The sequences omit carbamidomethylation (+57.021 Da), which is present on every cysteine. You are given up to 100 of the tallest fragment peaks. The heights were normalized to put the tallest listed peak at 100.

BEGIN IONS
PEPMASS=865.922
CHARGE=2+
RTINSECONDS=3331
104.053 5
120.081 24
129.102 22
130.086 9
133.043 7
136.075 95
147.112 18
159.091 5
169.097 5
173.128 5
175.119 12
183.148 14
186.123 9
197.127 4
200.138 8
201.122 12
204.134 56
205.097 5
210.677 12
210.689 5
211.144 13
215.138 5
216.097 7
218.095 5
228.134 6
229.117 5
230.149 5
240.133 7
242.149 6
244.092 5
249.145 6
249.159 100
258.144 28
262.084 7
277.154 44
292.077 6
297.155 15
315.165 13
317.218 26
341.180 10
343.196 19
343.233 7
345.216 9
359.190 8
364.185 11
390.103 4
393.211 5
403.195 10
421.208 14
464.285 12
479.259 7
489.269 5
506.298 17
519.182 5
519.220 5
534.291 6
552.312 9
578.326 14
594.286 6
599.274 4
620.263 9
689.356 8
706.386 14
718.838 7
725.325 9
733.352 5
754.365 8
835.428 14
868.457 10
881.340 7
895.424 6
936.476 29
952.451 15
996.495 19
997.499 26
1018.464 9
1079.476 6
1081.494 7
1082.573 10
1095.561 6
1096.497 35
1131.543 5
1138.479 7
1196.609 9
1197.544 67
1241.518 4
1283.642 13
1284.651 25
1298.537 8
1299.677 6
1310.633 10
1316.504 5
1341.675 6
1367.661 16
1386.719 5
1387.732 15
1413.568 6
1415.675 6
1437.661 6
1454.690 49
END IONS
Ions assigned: {"y1": 147.112, "y2": 204.134, "y3": 317.218, "y4": 464.285, "y5": 578.326, "y6": 706.386, "y7": 835.428, "y8": 936.476, "y9": 1096.497, "y10": 1197.544, "y10^2": 599.274, "y11": 1310.633, "y12": 1367.661, "y13": 1454.690, "b2": 277.154, "b3": 364.185, "b4": 421.208, "b5": 534.291, "y1-H2O": 129.102, "y1-NH3": 130.086, "y2-H2O": 186.123, "y6-NH3": 689.356, "y9-NH3": 1079.476, "y13-NH3": 1437.661, "y13-H2O^2": 718.838, "b4-H2O": 403.195, "a2": 249.159, "a4": 393.211, "a5": 506.298, "int. LS-CO": 173.128, "int. LT-H2O": 197.127, "int. LS": 201.122, "int. LT": 215.138, "int. LSG-H2O": 240.133, "int. LSG": 258.144, "int. TC": 262.084, "int. SGLT": 359.190, "int. CTEQ": 519.182, "int. EQNF": 519.220, "imm(F)": 120.081, "imm(C(cam))": 133.043, "imm(Y)": 136.075}
Call: YLSGLTCTEQNFIGK
Confidence in the match: 0.99
Modified residues: only the fixed ones
Theoretical neutral mass: 1729.8345 Da
Intensity explained: 63%
Bond coverage: 13 of 14
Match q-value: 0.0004
Termini: one end was not made by the enzyme

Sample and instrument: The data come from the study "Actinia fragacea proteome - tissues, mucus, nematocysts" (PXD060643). The sample was obtained from Actinia fragacea. The sample: material: nematocysts; extract: SDT buffer protein extract, trypsin digest. The protease used was trypsin. Data acquired on Q Exactive HF.